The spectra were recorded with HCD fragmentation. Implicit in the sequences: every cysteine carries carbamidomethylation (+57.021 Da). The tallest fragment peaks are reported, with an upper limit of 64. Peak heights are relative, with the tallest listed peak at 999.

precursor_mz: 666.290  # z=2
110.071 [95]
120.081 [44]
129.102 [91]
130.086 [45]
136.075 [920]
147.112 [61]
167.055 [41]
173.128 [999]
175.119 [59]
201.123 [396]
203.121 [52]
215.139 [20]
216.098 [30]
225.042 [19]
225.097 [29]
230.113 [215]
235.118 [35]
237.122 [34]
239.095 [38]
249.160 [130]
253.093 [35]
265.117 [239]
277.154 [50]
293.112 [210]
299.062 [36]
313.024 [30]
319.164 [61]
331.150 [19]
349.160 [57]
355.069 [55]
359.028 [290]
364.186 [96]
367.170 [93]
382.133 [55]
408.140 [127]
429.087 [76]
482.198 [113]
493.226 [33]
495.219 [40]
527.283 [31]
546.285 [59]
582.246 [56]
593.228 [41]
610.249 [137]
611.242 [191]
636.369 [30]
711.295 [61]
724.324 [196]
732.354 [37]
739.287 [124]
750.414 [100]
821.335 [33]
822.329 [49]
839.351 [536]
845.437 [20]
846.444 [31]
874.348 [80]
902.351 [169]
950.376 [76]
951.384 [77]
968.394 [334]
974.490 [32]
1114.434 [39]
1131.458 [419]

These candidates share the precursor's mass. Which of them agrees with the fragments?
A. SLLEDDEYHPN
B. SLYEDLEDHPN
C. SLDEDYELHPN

The answer is SLYEDLEDHPN, option B. Per candidate, the matched b and y ions number 4 for A, 11 for B and 4 for C.

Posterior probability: 0.99
Matched peaks:
110.071  immonium H
136.075  immonium Y
173.128  a2
201.123  b2
225.097  int DH-CO
230.113  y2
235.118  int HP
249.160  int LY-CO
253.093  int DH
265.117  int YE-CO
277.154  int LY
293.112  int YE
349.160  y3-H2O
364.186  b3
367.170  y3
382.133  int EDH
408.140  int YED
482.198  y4
493.226  b4
495.219  int LEDH
593.228  y5-H2O
611.242  y5
724.324  y6
821.335  y7-H2O
822.329  y7-NH3
839.351  y7
950.376  y8-H2O
951.384  y8-H2O isotope
968.394  y8
1114.434  y9-NH3
1131.458  y9